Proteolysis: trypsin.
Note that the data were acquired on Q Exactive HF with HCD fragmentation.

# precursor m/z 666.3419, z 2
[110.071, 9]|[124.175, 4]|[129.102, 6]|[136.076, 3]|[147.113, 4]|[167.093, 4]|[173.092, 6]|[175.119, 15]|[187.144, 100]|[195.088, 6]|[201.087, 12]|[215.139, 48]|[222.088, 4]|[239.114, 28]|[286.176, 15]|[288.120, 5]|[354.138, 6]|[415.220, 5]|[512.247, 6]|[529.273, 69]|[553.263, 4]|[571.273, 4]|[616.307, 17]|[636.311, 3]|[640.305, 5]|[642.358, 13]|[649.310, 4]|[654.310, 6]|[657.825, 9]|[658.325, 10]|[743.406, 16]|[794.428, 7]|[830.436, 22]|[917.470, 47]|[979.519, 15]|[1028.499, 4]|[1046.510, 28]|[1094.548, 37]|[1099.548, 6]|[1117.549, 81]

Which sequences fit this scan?
TIAESSTIPQER [0.99]

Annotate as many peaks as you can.
173.092: internal AE-CO
175.119: y1
187.144: a2
201.087: internal AE
215.139: b2
286.176: b3
288.120: internal AES
415.220: b4
512.247: y4-NH3
529.273: y4
571.273: b6-H2O
642.358: y5
657.825: precursor-NH3^2
658.325: precursor-NH3^2+i
743.406: y6
830.436: y7
917.470: y8
1028.499: y9-H2O
1046.510: y9
1099.548: y10-H2O
1117.549: y10

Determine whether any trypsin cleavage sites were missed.
It has none.

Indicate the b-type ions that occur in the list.
b2, b3 and b4.